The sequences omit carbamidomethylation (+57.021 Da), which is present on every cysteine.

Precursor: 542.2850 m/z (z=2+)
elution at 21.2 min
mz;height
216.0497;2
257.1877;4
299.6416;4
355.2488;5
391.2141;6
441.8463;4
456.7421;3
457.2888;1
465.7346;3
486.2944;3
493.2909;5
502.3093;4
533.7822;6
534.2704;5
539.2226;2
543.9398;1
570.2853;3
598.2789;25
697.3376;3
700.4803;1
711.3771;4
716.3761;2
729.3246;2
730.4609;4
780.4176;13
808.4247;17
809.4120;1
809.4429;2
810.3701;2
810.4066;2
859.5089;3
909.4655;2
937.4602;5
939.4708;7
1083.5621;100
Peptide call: RVVY(+79.97)PLEK (0.98)
PTMs: phosphorylation on Y4
Calculated mass: 1082.5525 Da
Protein match: H/ACA ribonucleoprotein complex subunit DKC1 (DKC1, O60832)
Observed mass: 1082.555 Da
Identified fragments:
486.29,y4
729.32,y5
355.25,b3
598.28,b4
299.64,b4(2+)
808.42,b6
937.46,b7
909.47,y7-H2O
570.29,a4
780.42,a6
493.29,parent-H3PO4(2+)
533.78,parent-NH3(2+)
1083.56,parent

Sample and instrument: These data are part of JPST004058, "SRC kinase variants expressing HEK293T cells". Material from Homo sapiens was analysed. Experimental condition: strain: HEK293T; material: cell lysate; extract: TiO2 phosphopeptide enrichment. enzyme=trypsin.